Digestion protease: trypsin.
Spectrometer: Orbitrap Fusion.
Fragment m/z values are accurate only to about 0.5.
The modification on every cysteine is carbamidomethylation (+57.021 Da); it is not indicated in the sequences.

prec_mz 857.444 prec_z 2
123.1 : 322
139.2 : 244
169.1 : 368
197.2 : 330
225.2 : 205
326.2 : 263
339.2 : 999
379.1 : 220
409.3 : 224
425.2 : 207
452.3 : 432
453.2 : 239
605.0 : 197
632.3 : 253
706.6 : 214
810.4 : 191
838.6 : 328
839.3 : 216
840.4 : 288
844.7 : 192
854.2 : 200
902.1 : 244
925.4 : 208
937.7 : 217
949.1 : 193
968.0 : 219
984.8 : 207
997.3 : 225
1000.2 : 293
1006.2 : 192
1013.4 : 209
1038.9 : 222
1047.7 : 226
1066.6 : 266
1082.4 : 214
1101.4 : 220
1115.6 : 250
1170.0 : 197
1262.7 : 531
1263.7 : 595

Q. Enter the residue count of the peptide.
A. Length: 15 residues.

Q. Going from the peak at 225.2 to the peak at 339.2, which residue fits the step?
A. The spacing comes out at 114.0. That corresponds to asparagine (N), residue mass 114.0.

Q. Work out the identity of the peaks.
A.
mz,ion
197.2,a2
225.2,b2
339.2,b3
452.3,y3 or b4
838.6,y7
937.7,y8
1066.6,y9
1262.7,y11

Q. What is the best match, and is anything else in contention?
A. (-17.03)-QINLPVEVSDAIYNR
Probability correct: 99%
Other candidates: none close